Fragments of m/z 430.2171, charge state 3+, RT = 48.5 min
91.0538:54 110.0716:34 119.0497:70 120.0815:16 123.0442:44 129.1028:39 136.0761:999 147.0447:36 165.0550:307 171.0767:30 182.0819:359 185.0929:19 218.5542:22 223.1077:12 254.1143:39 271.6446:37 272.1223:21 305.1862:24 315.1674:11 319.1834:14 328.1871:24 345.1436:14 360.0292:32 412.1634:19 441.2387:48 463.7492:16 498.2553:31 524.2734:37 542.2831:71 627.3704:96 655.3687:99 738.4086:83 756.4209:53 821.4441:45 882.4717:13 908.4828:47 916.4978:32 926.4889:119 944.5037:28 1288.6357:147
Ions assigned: [(182.0819, "y1"), (345.1436, "y2"), (441.2387, "b3"), (542.2831, "b4"), (271.6446, "b4^2"), (655.3687, "b5"), (328.1871, "b5^2"), (756.4209, "b6"), (944.5037, "b8"), (524.2734, "b4-H2O"), (319.1834, "b5-H2O^2"), (738.4086, "b6-H2O"), (926.4889, "b8-H2O"), (463.7492, "b8-H2O^2"), (627.3704, "a5"), (916.4978, "a8"), (1288.6357, "precursor"), (110.0716, "imm H"), (120.0815, "imm F"), (136.0761, "imm Y")]
Best candidate: RFHTITTSYY - very high
Calculated monoisotopic mass: 1287.6248 Da
Intensity explained: 72%
Bonds covered: 6 of 9
Protein match: Ras-related protein Rab-10 (RAB10, P61026)
Species: Homo sapiens

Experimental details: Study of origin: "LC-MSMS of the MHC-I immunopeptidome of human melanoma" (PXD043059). Species: Homo sapiens. Recorded for this sample: extract: MHC class I immunoprecipitated peptides. A protease was not used on the sample before the peptides were measured. Acquisition was done on orbitrap.